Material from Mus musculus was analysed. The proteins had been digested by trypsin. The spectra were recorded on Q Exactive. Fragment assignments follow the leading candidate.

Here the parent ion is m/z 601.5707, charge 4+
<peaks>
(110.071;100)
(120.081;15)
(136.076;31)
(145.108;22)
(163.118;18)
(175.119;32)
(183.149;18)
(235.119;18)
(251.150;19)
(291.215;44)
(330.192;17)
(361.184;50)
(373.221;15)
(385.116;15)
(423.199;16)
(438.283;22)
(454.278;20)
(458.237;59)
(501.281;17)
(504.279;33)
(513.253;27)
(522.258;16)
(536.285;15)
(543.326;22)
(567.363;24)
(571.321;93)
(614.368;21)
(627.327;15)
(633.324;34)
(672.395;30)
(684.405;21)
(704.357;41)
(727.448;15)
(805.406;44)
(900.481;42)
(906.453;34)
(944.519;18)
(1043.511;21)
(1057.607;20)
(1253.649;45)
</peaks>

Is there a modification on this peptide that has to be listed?
Yes, an iTRAQ 4-plex tag on the N-terminus.

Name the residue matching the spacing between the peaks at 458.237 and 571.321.
Subtraction gives 113.084, which matches the residue mass of leucine or isoleucine (L/I) (113.084).

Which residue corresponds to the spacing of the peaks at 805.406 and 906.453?
Between the peaks lies a gap of 101.047, matching threonine (T), for which the residue mass is 101.048.

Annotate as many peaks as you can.
- y1 +R, 175.119
- y4 +SLE, 504.279
- y5 +E, 633.324
- y6 +A, 704.357
- y7 +T, 805.406
- y8 +T, 906.453
- y9 +H, 1043.511
- y9++, 522.258
- y11 +PL, 1253.649
- y11++, 627.327
- b2 +(+144.10)-SE, 361.184
- b3 +P, 458.237
- b4 +I, 571.321
- b5 +L, 684.405
- b7 +TD, 900.481
- y9-H2O++, 513.253
- a4, 543.326
- internal HP, 235.119
- internal IH, 251.150
- imm(H), 110.071
- intact tag, 145.108

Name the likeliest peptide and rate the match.
(+144.10)-SEPILTDIHPLHTTAESLER
Est. probability: 99%

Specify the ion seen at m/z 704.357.
What appears at m/z 704.357 is y6, namely the last 6 residues (AESLER), charge 1+.

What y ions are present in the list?
y1, y4, y5, y6, y7, y8, y9 and y11.

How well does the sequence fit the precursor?
By calculation the m/z is 601.5714, which means an error of -1.1 ppm.